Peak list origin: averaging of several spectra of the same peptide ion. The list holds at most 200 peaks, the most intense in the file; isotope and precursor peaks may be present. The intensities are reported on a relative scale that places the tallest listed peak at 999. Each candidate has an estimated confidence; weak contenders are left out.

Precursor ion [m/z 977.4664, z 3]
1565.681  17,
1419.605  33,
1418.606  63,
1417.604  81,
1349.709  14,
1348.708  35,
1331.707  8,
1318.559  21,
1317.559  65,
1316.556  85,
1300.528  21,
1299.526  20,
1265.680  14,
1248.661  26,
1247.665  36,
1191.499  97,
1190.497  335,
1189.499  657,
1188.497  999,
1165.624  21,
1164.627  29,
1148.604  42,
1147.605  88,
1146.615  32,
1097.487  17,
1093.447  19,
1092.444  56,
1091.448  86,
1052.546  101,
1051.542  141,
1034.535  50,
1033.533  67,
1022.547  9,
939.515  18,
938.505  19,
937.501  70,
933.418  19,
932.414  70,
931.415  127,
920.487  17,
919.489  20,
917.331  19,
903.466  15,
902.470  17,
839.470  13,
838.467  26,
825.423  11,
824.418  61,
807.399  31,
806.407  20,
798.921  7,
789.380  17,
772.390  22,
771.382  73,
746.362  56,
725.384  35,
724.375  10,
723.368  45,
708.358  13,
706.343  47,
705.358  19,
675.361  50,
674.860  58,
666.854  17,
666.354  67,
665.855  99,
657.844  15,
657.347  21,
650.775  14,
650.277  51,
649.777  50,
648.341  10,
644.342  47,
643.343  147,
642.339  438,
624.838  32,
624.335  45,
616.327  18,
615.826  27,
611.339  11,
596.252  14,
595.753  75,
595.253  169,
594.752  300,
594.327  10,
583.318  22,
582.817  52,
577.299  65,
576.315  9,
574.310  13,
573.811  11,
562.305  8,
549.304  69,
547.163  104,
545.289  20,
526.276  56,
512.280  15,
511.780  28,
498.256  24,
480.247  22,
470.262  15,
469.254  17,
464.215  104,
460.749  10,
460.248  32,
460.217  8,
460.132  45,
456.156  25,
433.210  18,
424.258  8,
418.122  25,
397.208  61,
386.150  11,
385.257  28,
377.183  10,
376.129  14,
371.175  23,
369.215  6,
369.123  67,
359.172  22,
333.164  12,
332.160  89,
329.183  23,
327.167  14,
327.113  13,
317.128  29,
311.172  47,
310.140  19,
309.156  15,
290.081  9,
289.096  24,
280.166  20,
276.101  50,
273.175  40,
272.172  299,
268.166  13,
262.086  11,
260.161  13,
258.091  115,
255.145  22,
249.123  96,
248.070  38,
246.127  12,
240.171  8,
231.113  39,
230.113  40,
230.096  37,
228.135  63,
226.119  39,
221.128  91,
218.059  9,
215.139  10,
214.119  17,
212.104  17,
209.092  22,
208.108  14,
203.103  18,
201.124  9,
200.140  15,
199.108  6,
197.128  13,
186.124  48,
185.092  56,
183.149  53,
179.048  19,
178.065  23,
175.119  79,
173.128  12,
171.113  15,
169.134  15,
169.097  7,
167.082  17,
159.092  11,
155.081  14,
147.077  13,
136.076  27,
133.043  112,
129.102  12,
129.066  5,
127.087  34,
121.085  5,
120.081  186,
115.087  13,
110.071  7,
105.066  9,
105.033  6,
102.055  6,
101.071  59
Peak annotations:
175.119 → y1
272.172 → y2
385.257 → y3
545.289 → y4
642.339 → y5
771.382 → y6
931.415 → y7
1091.448 → y8
1188.497 → y9
594.752 → y9²⁺
1316.556 → y10
1417.604 → y11
226.119 → b2
327.167 → b3
594.327 → b6
723.368 → b7
824.418 → b8
937.501 → b9
1051.542 → b10
1164.627 → b11
1265.680 → b12
255.145 → y2-NH3
1299.526 → y10-NH3
649.777 → y10-H2O²⁺
208.108 → b2-H2O
209.092 → b2-NH3
309.156 → b3-H2O
310.140 → b3-NH3
464.215 → b5-NH3
576.315 → b6-H2O
577.299 → b6-NH3
705.358 → b7-H2O
706.343 → b7-NH3
806.407 → b8-H2O
919.489 → b9-H2O
1033.533 → b10-H2O
1146.615 → b11-H2O
1147.605 → b11-NH3
1247.665 → b12-H2O
1348.708 → b13-H2O
101.071 → a1
127.087 → int. PG-CO
155.081 → int. PG
171.113 → int. GL
185.092 → int. TT-H2O
197.128 → int. TL-H2O
199.108 → int. PT
200.140 → int. LN-CO
203.103 → int. TT
212.104 → int. TQ-H2O
215.139 → int. TL
221.128 → int. TF-CO
228.135 → int. LN
230.096 → int. PC(+57.02)-CO
230.113 → int. TQ
231.113 → int. TF-H2O
249.123 → int. TF
258.091 → int. PC(+57.02)
262.086 → int. C(+57.02)E-CO
268.166 → int. PGL
290.081 → int. C(+57.02)E
311.172 → int. TLN-H2O
329.183 → int. TLN
359.172 → int. FTQ-H2O
369.215 → int. TPGL
371.175 → int. PC(+57.02)L
377.183 → int. FTQ
386.150 → int. QPC(+57.02)
397.208 → int. PGLE
418.122 → int. PC(+57.02)C(+57.02)
498.256 → int. PGLET
547.163 → int. PC(+57.02)C(+57.02)E
611.339 → int. PGLETL
102.055 → immonium E
120.081 → immonium F
133.043 → immonium C(cam)
121.085 → immonium F iso1
273.175 → y2 iso1
595.253 → y9²⁺ iso1
595.753 → y9²⁺ iso2
596.252 → y9²⁺ iso3
643.343 → y5 iso1
644.342 → y5 iso2
650.277 → y10-H2O²⁺ iso1
650.775 → y10-H2O²⁺ iso2
724.375 → b7 iso1
772.390 → y6 iso1
825.423 → b8 iso1
920.487 → b9-H2O iso1
932.414 → y7 iso1
933.418 → y7 iso2
938.505 → b9 iso1
939.515 → b9 iso2
1034.535 → b10-H2O iso1
1052.546 → b10 iso1
1092.444 → y8 iso1
1093.447 → y8 iso2
1148.604 → b11-NH3 iso1
1165.624 → b11 iso1
1189.499 → y9 iso1
1190.497 → y9 iso2
1191.499 → y9 iso3
1248.661 → b12-H2O iso1
1300.528 → y10-NH3 iso1
1317.559 → y10 iso1
1318.559 → y10 iso2
1349.709 → b13-H2O iso1
1418.606 → y11 iso1
1419.605 → y11 iso2
Leading candidate: QPTPGLETLNLTTFTQPC(+57.02)C(+57.02)EPC(+57.02)LPR (prob. 99%)
Molecular formula: C125H200N34O41S3
Bond coverage: 20 of 24

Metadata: Sample source (organism): Homo sapiens. Note that fragmentation was by HCD.